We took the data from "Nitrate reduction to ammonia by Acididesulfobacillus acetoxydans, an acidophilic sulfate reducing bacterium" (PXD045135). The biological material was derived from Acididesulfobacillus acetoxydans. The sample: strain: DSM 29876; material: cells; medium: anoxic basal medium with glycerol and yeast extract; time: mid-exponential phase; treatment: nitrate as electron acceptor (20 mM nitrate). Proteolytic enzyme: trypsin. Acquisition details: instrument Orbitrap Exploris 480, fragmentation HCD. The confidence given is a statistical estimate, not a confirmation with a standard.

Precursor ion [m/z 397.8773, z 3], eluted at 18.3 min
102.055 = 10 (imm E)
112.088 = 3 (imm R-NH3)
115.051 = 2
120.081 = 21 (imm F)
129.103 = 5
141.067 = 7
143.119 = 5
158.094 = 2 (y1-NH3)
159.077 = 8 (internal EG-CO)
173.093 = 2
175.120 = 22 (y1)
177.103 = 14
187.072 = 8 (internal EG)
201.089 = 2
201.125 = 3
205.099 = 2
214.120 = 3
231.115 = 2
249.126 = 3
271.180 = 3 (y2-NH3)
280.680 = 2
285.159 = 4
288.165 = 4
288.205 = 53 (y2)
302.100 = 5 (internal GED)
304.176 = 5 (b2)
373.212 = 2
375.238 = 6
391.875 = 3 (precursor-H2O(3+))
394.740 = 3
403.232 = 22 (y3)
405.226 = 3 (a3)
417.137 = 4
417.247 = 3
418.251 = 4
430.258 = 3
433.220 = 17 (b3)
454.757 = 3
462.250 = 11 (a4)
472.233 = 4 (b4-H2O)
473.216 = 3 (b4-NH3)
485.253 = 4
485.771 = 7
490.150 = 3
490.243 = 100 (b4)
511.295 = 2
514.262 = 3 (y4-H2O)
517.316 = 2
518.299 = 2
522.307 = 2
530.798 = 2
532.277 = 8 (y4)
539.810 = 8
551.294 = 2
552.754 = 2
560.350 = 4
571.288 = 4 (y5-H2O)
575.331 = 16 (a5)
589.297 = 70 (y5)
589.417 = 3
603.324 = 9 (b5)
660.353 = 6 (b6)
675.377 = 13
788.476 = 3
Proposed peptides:
1) RFEGIGEDLR [firm, 99%]
Modifications: none | Molecular formula: C51H82N16O17 | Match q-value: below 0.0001 | Protein: UPF0701 protein YloC (DEACI_0135, A0A8S0Y4B4) | Organism: Acididesulfobacillus acetoxydans